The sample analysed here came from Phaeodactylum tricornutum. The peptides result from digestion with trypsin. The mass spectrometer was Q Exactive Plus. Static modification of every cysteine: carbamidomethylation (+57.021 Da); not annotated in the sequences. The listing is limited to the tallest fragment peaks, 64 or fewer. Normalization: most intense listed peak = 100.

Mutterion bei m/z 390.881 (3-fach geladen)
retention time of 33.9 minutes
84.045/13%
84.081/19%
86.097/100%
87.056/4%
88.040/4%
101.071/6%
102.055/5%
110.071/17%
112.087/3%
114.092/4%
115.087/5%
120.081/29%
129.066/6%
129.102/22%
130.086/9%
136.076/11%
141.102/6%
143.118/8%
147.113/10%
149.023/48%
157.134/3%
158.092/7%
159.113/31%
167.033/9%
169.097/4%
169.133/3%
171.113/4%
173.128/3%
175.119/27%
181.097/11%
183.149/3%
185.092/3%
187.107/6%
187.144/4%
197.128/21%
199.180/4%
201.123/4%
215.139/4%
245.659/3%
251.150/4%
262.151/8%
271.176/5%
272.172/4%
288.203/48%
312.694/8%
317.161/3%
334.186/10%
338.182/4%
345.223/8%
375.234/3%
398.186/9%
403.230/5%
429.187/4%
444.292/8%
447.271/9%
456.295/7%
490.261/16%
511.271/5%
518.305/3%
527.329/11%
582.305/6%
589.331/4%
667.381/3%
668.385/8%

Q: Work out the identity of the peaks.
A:
175.119	y1 +R
288.203	y2 +L
403.230	y3 +D
490.261	y4 +S
589.331	y5 +V
398.186	b3 +M(+15.99)LH
511.271	b4 +I
582.305	b5 +A
158.092	y1-NH3
271.176	y2-NH3
197.128	b2-CH4SO
334.186	b3-CH4SO
447.271	b4-CH4SO
518.305	b5-CH4SO
86.097	immonium L/I
88.040	immonium D
110.071	immonium H
112.087	immonium R-NH3

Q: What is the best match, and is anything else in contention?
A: M(+15.99)LHIAVSDLR (prob. 99%)

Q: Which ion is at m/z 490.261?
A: For m/z 490.261, the assignment is y4: the last 4 residues (SDLR), charge 1+.